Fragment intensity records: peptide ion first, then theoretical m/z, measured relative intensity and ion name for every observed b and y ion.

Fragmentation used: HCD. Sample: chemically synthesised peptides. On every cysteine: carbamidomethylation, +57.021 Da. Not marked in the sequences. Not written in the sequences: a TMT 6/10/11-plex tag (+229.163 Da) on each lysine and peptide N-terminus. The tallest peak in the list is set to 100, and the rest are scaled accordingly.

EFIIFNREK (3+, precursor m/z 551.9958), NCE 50
331.2133 ... 29 y3++
359.2128 ... 80 b1
376.2757 ... 24 y1
505.3183 ... 15 y2
506.2812 ... 100 b2
575.3345 ... 1 b7++
619.3653 ... 50 b3
732.4493 ... 11 b4
879.5178 ... 3 b5
922.5308 ... 3 y5
993.5607 ... 2 b6
1035.6149 ... 2 y6

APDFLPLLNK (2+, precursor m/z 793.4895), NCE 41
301.2073 ... 81 b1
376.2757 ... 30 y1
398.2601 ... 3 b2
407.2734 ... 1 y5++
490.3187 ... 39 y2
513.2870 ... 100 b3
603.4027 ... 32 y3
660.3555 ... 50 b4
716.4868 ... 7 y4
773.4395 ... 31 b5
813.5396 ... 81 y5
870.4922 ... 5 b6
926.6236 ... 7 y6
983.5764 ... 7 b7
1073.6920 ... 5 y7
1096.6604 ... 2 b8
1188.7190 ... 1 y8
1285.7717 ... 7 y9

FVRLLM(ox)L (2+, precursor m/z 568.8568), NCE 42
132.1019 ... 40 y1
279.1373 ... 27 y2
373.2498 ... 47 b4++
377.2386 ... 93 b1
380.7411 ... 13 y6++
429.7918 ... 80 b5++
476.3070 ... 100 b2
503.3095 ... 30 b6++
858.5763 ... 13 b5

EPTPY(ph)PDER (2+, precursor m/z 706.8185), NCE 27
175.1190 ... 10 y1
304.1616 ... 100 y2
359.2128 ... 41 b1
428.6655 ... 1 y6++
516.2413 ... 4 y4
527.7157 ... 2 y8++
557.3132 ... 19 b3
856.3237 ... 9 y6
897.3957 ... 5 b5
1054.4241 ... 17 y8
1109.4753 ... 38 b7
1238.5179 ... 4 b8

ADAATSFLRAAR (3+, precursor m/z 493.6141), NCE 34
175.1190 ... 48 y1
246.1561 ... 5 y2
301.2073 ... 5 b1
317.1932 ... 24 y3
367.2270 ... 5 y6++
410.7430 ... 5 y7++
416.2343 ... 43 b2
487.2714 ... 48 b3
496.7854 ... 5 y9++
532.3040 ... 100 y10++
558.3085 ... 52 b4
581.8245 ... 14 b9++
589.8174 ... 19 y11++
617.3431 ... 10 b10++
652.8616 ... 33 b11++
659.3562 ... 14 b5
746.3882 ... 14 b6